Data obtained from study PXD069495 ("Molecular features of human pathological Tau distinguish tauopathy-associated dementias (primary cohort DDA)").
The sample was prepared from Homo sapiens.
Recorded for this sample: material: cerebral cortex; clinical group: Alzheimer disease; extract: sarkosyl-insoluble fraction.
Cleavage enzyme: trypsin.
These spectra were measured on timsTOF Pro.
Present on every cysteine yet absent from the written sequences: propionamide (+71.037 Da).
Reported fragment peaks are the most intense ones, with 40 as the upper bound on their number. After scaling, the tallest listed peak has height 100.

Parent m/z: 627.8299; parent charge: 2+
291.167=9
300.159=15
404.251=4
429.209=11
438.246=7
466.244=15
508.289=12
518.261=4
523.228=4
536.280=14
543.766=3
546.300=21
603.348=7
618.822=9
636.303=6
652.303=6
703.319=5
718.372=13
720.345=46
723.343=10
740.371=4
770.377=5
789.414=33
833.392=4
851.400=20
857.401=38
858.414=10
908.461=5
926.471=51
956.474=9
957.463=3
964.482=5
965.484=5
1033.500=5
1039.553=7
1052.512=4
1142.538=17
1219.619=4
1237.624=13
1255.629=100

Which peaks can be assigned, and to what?
291.167 → y3 +SGK
404.251 → y4 +L
603.348 → y6 +AQ
718.372 → y7 +D
789.414 → y8 +A
926.471 → y9 +H
1039.553 → y10 +L
466.244 → b5
652.303 → b7 +AD
723.343 → b8 +A
851.400 → b9 +Q
964.482 → b10 +L
908.461 → y9-18
833.392 → b9-18
1033.500 → b11-18
438.246 → a5
618.822 → precursor-18(2+)
965.484 → b10 13C

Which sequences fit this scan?
GGTLHADAQLSGK (0.99)

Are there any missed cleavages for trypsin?
None were missed.

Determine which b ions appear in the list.
b5, b7, b8, b9 and b10.

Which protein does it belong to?
Calcium-dependent secretion activator 2 (CADPS2, Q86UW7), residues 608 to 620.